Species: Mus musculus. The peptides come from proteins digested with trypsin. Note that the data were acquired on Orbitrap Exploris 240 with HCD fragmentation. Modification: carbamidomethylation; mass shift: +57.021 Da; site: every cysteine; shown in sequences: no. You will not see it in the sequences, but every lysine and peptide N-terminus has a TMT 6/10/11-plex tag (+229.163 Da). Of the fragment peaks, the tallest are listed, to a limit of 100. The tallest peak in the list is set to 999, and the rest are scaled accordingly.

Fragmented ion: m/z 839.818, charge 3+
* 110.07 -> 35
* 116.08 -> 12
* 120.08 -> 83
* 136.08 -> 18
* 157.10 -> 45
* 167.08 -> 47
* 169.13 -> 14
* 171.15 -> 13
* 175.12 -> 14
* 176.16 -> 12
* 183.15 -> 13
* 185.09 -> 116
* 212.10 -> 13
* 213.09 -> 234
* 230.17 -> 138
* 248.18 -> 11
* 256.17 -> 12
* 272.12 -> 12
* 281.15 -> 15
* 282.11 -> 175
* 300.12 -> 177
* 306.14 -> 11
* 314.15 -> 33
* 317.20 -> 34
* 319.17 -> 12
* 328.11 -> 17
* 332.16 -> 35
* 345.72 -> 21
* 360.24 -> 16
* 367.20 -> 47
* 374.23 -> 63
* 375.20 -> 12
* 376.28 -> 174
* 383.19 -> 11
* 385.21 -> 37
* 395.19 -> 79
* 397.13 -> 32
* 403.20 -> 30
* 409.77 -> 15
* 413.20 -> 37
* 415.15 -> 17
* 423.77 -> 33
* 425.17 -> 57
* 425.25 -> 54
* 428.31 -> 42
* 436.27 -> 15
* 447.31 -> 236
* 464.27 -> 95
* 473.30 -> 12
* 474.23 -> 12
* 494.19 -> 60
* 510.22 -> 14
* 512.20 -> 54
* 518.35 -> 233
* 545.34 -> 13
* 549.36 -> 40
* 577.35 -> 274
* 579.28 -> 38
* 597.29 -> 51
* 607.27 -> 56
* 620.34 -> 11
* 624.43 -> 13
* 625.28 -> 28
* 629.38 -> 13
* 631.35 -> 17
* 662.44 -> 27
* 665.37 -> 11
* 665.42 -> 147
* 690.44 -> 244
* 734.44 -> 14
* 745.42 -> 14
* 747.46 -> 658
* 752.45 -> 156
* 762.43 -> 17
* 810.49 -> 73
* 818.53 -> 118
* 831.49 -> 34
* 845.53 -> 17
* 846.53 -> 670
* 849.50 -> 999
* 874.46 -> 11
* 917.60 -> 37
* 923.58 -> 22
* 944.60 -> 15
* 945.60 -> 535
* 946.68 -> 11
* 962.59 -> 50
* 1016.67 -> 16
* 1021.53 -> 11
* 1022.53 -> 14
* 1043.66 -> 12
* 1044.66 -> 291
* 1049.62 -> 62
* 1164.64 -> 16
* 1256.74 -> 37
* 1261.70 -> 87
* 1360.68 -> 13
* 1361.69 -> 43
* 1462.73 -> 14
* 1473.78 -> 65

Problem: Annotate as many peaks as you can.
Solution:
  120.08 imm F
  157.10 int GV
  167.08 int PS-H2O
  185.09 int PS
  213.09 int PD
  230.17 whole tag
  256.17 int GVV
  282.11 int PDS-H2O
  300.12 int PDS
  306.14 int SFA
  314.15 int PSF-H2O
  317.20 b1
  328.11 int DPD
  332.16 int PSF
  376.28 y1
  385.21 int SLPS
  403.20 int PSFA
  413.20 int PDSL
  415.15 int DPDS
  425.17 int PDPD
  425.25 y6²⁺
  436.27 a2
  447.31 y2
  464.27 b2
  474.23 int PSFAA
  512.20 int PDPDS
  518.35 y3
  549.36 a3
  577.35 b3
  597.29 int PDSLPS
  625.28 int PDPDSL
  631.35 y10²⁺
  662.44 a4
  665.42 y4
  690.44 b4
  734.44 y5-H2O
  747.46 b5
  752.45 y5
  818.53 a6
  831.49 y6-H2O
  846.53 b6
  849.50 y6
  917.60 a7
  945.60 b7
  962.59 y7
  1016.67 a8
  1044.66 b8
  1049.62 y8
  1164.64 y9
  1256.74 b10
  1261.70 y10
  1473.78 y12

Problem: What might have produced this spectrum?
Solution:
1) SFLIGVVVPDPDSLPSFAAK (very strong, 99%)

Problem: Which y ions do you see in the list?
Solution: y1, y2, y3, y4, y5, y6, y7, y8, y9, y10 and y12.

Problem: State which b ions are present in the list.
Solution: b1, b2, b3, b4, b5, b6, b7, b8 and b10.